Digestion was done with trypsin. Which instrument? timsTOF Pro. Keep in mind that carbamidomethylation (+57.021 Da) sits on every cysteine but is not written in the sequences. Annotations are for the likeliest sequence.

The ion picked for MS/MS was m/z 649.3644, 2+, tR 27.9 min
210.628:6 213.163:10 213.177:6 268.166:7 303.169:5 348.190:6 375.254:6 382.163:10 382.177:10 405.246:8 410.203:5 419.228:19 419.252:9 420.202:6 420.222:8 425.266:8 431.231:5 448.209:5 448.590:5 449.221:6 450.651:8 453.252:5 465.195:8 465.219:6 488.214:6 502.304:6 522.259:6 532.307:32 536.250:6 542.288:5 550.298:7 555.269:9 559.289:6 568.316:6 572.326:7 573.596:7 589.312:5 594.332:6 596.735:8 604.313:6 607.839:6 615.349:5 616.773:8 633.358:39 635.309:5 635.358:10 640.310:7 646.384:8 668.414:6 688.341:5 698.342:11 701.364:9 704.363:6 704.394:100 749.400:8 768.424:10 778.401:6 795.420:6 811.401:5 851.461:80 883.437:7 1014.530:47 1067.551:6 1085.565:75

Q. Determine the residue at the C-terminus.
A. Lysine, written K.

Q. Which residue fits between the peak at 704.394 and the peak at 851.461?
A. Gap of 147.067 observed, consistent with residue mass 147.068 for phenylalanine (F).

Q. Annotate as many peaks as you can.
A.
* 704.394 = y8
* 851.461 = y9
* 1085.565 = y11
* 1014.530 = y10
* 633.358 = y7
* 532.307 = y6
* 419.228 = y5
* 213.163 = b2
* 382.177 = int(AYF)
* 1067.551 = y11-H2O
* 348.190 = int(IAY)
* 594.332 = b5
* 615.349 = y7-H2O

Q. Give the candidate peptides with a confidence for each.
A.
#1 VIAYFATIGASGK (high)

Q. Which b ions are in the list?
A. b2 and b5.